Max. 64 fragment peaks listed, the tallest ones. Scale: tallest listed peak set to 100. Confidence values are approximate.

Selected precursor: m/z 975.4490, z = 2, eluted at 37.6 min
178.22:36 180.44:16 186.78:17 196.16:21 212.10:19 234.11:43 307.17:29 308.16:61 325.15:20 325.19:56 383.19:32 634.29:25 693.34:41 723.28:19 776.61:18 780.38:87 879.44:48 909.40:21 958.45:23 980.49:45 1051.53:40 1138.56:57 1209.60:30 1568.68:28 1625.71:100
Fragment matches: {"b2": 212.10, "y2": 234.11, "b3-18": 307.17, "b3-17": 308.16, "b3": 325.19, "int. PLGD": 383.19, "y6": 693.34, "y7": 780.38, "y8": 879.44, "y9": 980.49, "y10": 1051.53, "y11": 1138.56, "y12": 1209.60, "y15": 1568.68, "y16": 1625.71}
Top candidate: NPLGDDEASATVSKTETSQ (99%)
Modified residues: none
Elemental formula: C78H128N22O36
Mass error: -1.4 ppm
Backbone bonds with an ion: 11 of 18
Species: Homo sapiens
Neutral mass: 1948.883 Da
Peptide ends: one end was not made by the enzyme
Order taken from the database: N1-P2, D5-E7, K14-T17, S18-Q19

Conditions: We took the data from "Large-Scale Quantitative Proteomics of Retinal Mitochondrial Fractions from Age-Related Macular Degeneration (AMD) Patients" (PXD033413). Source species: Homo sapiens. Conditions of this sample: material: retinal pigment epithelium, organelle-enriched fraction; clinical group: early AMD (Minnesota Grading System stage 2). The peptides result from digestion with trypsin. Analysis was carried out on Orbitrap Fusion Lumos.